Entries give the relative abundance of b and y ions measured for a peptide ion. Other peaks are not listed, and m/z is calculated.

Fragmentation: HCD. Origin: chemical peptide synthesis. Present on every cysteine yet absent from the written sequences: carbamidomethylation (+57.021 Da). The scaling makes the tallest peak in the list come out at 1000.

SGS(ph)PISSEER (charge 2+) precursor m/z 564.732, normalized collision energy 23
984.403 ... 20 (y8)
817.405 ... 850 (y7)
720.352 ... 150 (y6)
609.228 ... 50 (b6)
607.268 ... 1000 (y5)
522.196 ... 240 (b5)
520.236 ... 330 (y4)
492.705 ... 160 (y8²⁺)
433.204 ... 60 (y3)
409.206 ... 470 (y7²⁺)
312.059 ... 550 (b3)
304.162 ... 120 (y2)
175.119 ... 100 (y1)
145.061 ... 80 (b2)

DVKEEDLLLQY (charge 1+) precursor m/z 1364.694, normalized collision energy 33
1183.620 ... 200 (b10)
1150.599 ... 50 (y9)
1055.562 ... 410 (b9)
942.478 ... 880 (b8)
829.394 ... 900 (b7)
716.310 ... 1000 (b6)
649.392 ... 20 (y5)
601.283 ... 900 (b5)
472.240 ... 640 (b4)
343.198 ... 210 (b3)
310.140 ... 120 (y2)
215.103 ... 80 (b2)

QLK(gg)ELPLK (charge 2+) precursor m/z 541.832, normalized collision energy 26
954.598 ... 90 (y7)
936.551 ... 70 (b7)
841.514 ... 440 (y6)
726.414 ... 50 (b5)
599.376 ... 480 (y5)
484.288 ... 110 (b3)
477.803 ... 60 (y7²⁺)
470.334 ... 450 (y4)
421.261 ... 250 (y6²⁺)
357.250 ... 1000 (y3)
260.197 ... 110 (y2)
242.150 ... 150 (b2)
147.113 ... 440 (y1)